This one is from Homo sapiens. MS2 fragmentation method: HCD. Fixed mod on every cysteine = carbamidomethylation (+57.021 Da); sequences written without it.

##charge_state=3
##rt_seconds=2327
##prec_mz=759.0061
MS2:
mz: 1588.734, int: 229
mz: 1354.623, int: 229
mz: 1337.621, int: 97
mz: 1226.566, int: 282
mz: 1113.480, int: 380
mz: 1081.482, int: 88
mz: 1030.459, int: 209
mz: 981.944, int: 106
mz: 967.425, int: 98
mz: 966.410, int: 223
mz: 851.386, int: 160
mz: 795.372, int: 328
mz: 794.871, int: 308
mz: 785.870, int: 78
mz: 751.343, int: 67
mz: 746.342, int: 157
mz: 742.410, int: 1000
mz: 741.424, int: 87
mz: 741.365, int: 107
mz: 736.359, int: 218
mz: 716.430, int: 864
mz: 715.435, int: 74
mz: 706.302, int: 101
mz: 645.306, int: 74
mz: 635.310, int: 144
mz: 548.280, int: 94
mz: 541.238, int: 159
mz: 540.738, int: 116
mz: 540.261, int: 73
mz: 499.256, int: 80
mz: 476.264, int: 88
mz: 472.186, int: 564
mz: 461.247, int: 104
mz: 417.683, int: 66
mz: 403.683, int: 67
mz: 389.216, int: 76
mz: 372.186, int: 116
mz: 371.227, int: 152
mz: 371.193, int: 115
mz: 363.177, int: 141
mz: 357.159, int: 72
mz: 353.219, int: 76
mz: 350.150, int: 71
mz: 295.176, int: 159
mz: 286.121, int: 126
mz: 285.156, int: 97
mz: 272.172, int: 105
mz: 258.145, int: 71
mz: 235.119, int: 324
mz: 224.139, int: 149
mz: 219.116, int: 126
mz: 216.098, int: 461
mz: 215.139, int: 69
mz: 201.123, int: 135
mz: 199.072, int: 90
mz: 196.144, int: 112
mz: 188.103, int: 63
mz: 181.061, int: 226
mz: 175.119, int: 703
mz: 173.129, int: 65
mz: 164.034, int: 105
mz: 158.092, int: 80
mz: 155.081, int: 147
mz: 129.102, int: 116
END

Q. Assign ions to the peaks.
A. 175.12 [y1], 461.25 [y4], 548.28 [y5], 635.31 [y6], 736.36 [y7], 851.39 [y8], 966.41 [y9], 1113.48 [y10], 1226.57 [y11], 1354.62 [y12], 746.34 [y13++], 1588.73 [y14], 794.87 [y14++], 1030.46 [y19++], 216.10 [b2], 158.09 [y1-NH3], 417.68 [y8-NH3++], 785.87 [y14-H2O++], 199.07 [b2-NH3], 188.10 [a2], 285.16 [a3], 286.12 [int(PGM)], 357.16 [int(PGMA)], 363.18 [int(PHQ)], 389.22 [int(QLF)], 472.19 [int(PGMAD)], 476.26 [int(PHQL)], 795.37 [y14++ M+1]

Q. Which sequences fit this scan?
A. SQPGMADPHQLFDDTSSAQSR (very high)

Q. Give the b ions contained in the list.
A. b2.

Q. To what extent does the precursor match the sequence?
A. The computed m/z is 759.0063; the error is therefore -0.3 ppm.

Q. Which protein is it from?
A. Protein YIF1B (YIF1B, Q5BJH7), residues 28 to 48.

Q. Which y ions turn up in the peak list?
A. y1, y4, y5, y6, y7, y8, y9, y10, y11, y12, y13, y14 and y19.